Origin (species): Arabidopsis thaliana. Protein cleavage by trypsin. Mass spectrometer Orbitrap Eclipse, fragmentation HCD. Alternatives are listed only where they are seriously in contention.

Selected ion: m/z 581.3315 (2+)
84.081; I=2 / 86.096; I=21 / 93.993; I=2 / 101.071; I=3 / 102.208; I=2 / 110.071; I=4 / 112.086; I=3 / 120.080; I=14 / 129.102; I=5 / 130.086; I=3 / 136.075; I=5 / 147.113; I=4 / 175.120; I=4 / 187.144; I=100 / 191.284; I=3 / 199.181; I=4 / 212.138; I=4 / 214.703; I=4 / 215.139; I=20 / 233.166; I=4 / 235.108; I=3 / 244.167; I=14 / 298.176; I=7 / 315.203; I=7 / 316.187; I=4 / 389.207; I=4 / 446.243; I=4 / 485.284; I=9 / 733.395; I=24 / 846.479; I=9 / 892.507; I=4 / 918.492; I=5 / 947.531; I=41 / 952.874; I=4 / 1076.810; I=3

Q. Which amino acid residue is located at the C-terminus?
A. K (lysine).

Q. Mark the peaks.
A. 147.113 [y(1)+], 244.167 [y(2)+], 315.203 [y(3)+], 446.243 [y(4)+], 733.395 [y(7)+], 846.479 [y(8)+], 947.531 [y(9)+], 215.139 [b(2)+], 316.187 [b(3)+], 918.492 [b(9)+], 129.102 [y(1)-H2O+], 130.086 [y(1)-NH3+], 298.176 [b(3)-H2O+], 187.144 [a(2)+], 84.081 [immonium K-NH3], 86.096 [immonium L/I]

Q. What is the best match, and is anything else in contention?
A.
1. TITLSSLMAPK: 99%

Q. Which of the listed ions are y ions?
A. y1, y2, y3, y4, y7, y8 and y9.

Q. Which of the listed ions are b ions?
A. b2, b3 and b9.